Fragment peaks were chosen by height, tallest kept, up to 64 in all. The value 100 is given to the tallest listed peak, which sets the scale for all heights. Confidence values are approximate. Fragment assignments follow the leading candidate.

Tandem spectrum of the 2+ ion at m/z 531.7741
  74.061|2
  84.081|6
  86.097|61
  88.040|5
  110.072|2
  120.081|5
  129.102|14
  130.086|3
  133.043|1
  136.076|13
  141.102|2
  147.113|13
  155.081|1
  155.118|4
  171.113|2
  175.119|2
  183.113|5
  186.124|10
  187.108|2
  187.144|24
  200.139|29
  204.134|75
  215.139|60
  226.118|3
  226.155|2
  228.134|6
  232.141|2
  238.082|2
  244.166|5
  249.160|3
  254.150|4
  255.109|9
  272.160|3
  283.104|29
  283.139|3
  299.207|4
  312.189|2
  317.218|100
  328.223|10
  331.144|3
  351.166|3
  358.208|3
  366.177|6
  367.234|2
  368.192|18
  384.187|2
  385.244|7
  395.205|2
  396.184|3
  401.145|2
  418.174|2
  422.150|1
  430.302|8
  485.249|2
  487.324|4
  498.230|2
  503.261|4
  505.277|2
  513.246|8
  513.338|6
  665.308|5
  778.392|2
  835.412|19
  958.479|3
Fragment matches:
86.097  imm. L/I
200.139  a2
835.412  y7
129.102  y1-H2O
147.113  y1
228.134  b2
84.081  imm. K-NH3
120.081  imm. F
665.308  y5
244.166  y2
130.086  y1-NH3
358.208  y3
331.144  GLC(cam) internal
778.392  y6
505.277  y4
226.155  y2-H2O
133.043  imm. C(cam)
422.150  C(cam)FN internal
Best candidate: NIGLC(cam)FNPK - 99%
Modifications: carbamidomethylation on C5 | Precursor mass error: +0.8 ppm | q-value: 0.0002 | Source protein: Glycosyl transferase family 2 (Modular protein) (NCAV_0576, A0A2K5AQ91) | Protein positions: 268-276 | Protein's organism: Candidatus Nitrosocaldus | Measured neutral mass: 1061.534 Da | Order not fixed by the main ion series: N1-I2

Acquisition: Species: Candidatus Nitrosocaldus cavascurensis. Sample details: material: cell membrane fraction; medium: freshwater medium with 1 mM ammonium chloride and 1 mM pyruvate; setting: bioreactor batch culture at 68 °C, pH 7.0; extract: n-dodecyl-beta-D-maltoside solubilized membrane proteins, blue-native PAGE gel bands. Proteolytic enzyme: trypsin. The experiment used Q Exactive HF as its mass spectrometer. Note that fragments of known charge are reported as if singly charged.